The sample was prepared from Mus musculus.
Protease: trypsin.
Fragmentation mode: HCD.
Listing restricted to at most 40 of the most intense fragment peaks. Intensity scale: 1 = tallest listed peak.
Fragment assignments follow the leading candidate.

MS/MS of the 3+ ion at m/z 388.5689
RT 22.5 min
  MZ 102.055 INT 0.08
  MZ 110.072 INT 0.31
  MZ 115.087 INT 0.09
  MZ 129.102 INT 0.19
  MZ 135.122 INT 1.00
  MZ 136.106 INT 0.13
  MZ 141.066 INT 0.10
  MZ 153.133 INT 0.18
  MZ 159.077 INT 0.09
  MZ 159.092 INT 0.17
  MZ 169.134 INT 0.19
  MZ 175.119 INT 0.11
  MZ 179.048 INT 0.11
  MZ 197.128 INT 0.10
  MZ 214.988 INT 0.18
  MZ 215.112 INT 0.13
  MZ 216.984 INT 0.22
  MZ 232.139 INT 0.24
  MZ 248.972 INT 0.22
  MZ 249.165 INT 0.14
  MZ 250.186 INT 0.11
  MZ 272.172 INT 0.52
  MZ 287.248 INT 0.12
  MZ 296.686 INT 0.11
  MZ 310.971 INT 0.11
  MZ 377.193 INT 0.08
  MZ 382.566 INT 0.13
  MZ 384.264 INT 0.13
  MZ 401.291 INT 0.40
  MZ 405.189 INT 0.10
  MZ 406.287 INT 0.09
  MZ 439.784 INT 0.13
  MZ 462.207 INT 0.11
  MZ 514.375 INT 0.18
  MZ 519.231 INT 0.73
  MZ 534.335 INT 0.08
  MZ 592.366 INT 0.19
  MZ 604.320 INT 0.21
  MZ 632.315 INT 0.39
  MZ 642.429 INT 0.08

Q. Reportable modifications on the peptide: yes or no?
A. Yes, as follows: a heavy SILAC label on K10 and a heavy SILAC label on K11.

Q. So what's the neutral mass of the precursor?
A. Subtract 1.00728 from the m/z and multiply the result by 3: 1162.685 Da.

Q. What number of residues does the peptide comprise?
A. Residues: 11.

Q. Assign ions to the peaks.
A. y1 at 153.133, y2 at 287.248, y3 at 401.291, y4 at 514.375, y8²⁺ at 439.784, y1-H2O at 135.122, y1-NH3 at 136.106, y3-NH3 at 384.264, b4-H2O at 405.189, b5-H2O at 462.207, b6-H2O at 519.231, b7-H2O at 632.315, a1 at 102.055, a2 at 159.077, prec-H2O³⁺ at 382.566, int(NK[Label:13C(6)]) at 249.165, imm. H at 110.072

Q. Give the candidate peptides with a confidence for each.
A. {"EGVHGGLINK[Label:13C(6)]K[Label:13C(6)]": "firm"}

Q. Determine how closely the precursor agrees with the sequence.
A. Computed m/z 388.5693, giving -1.1 ppm error.